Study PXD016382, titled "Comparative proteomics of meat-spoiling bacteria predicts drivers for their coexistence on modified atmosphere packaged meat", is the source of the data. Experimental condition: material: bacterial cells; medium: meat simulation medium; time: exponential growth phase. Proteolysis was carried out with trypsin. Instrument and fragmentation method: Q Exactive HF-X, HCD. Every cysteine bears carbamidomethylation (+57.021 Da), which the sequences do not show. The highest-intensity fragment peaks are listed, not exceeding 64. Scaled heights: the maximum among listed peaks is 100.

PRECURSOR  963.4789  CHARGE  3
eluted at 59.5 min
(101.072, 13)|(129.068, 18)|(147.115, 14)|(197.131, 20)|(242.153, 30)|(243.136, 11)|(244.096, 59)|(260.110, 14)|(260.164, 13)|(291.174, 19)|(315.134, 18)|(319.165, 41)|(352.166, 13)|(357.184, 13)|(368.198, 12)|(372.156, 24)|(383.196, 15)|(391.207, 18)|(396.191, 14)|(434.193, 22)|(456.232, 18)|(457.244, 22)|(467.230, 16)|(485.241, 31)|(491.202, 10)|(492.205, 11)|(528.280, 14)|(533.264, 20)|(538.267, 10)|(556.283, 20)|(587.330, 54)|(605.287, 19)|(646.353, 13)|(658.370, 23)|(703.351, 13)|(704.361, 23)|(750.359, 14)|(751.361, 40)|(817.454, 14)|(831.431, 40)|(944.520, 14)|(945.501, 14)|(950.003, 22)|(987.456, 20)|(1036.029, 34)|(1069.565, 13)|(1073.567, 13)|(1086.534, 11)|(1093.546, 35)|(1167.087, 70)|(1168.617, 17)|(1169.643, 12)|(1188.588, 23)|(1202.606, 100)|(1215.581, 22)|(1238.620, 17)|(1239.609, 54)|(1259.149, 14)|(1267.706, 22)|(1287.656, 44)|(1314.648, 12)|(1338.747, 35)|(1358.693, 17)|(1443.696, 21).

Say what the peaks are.
y(1): 147.115
y(3): 319.165
y(4): 434.193
y(5): 533.264
y(6): 646.353
y(8): 831.431
y(9): 944.520
y(10): 1073.567
y(11): 1188.588
y(12): 1287.656
y(13): 1358.693
y(18)++: 950.003
y(20)++: 1036.029
y(21)++: 1093.546
y(22)++: 1167.087
y(23)++: 1202.606
y(24)++: 1259.149
b(2): 129.068
b(3): 244.096
b(4): 315.134
b(5): 372.156
b(6): 485.241
b(7): 556.283
b(8): 703.351
y(10)-H2O++: 528.280
y(26)-NH3++: 1314.648
b(6)-H2O: 467.230
b(7)-H2O: 538.267
a(2): 101.072
a(6): 457.244
int QI: 242.153
int EL: 243.136
int DAGL: 357.184

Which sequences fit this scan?
GADAGLAFDGDGDRVIAVDELGQIVDGDK
Estimated confidence: 99%
Runners-up: none found

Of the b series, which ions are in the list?
b2, b3, b4, b5, b6, b7 and b8.

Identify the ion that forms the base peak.
The m/z 1202.606 peak is y(23)++, meaning the last 23 residues (AFDGDGDRVIAVDELGQIVDGDK), charge 2+.